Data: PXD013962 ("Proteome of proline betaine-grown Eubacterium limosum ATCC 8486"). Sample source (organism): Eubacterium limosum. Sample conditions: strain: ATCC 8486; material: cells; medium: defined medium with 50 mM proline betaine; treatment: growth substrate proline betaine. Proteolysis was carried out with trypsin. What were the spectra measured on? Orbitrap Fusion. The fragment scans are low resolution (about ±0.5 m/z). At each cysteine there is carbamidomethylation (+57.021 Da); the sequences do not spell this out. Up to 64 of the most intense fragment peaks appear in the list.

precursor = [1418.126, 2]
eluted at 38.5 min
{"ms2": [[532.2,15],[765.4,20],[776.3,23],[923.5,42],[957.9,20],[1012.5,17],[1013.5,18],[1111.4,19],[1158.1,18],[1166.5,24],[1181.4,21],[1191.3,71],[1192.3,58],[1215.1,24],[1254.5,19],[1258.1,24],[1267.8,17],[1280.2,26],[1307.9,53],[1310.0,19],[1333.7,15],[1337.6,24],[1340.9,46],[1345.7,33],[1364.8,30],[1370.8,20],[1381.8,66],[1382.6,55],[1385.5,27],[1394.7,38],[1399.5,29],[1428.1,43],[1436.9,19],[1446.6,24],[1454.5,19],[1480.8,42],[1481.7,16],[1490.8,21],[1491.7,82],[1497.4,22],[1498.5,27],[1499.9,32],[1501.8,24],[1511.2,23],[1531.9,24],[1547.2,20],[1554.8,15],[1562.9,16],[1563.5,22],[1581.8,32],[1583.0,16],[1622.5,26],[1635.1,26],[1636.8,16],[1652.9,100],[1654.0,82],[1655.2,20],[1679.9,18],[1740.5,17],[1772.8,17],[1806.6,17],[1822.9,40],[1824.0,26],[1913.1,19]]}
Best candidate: MESANYSDDGIATVSLEEFTNVDEAK (90%)
Modified residues: none
Elemental formula: C119H183N29O49S
Calculated monoisotopic mass: 2834.2440 Da
Cleavages seen: 8 of 25
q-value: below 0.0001
Identified fragments: 765.4 = b7-H2O+; 776.3 = y7+; 923.5 = y8+; 1013.5 = b9+; 1166.5 = b11-NH3+; 1181.4 = y10+; 1254.5 = b12+; 1337.6 = b13-H2O+; 1381.8 = y12+; 1382.6 = y12+ iso1; 1454.5 = b14+; 1480.8 = y13+; 1481.7 = y13+ iso1; 1581.8 = y14+; 1583.0 = y14+ iso1; 1636.8 = b16-H2O+; 1652.9 = y15+; 1654.0 = y15+ iso1; 1822.9 = y17+; 1824.0 = y17+ iso1